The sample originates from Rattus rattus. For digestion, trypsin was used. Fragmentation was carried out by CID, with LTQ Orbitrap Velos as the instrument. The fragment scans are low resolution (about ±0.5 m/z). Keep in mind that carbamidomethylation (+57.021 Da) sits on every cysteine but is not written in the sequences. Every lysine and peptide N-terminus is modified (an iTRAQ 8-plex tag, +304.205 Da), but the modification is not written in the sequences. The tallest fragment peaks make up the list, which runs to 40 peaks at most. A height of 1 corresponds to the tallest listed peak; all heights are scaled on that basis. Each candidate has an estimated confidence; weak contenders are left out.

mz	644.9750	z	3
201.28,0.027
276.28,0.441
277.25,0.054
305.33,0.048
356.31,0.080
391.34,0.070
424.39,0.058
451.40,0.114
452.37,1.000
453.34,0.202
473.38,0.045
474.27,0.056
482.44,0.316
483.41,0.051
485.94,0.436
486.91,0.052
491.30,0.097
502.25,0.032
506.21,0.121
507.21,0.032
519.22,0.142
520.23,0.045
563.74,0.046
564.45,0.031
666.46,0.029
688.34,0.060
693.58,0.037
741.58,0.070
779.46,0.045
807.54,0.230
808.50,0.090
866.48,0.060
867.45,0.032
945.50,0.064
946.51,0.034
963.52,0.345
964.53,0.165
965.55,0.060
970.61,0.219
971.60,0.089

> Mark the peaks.
276.28 y2 +TR, 391.34 y3 +D, 506.21 y4 +D, 779.46 y6 +CL, 866.48 y7 +S, 963.52 y8 +P, 482.44 y8^2, 741.58 y13^2, 452.37 b1 +F, 693.58 b4 +PSG, 807.54 b5 +N, 970.61 b6 +Y, 485.94 b6^2, 945.50 y8-H2O, 473.38 y8-H2O^2, 424.39 a1, 453.34 b1 isotope, 507.21 y4 isotope, 808.50 b5 isotope, 867.45 y7 isotope, 964.53 y8 isotope, 971.60 b6 isotope

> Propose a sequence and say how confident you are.
* FPSGNYPSCLDDTR, 0.99

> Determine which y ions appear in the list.
y2, y3, y4, y6, y7, y8 and y13.

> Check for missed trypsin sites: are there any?
None present.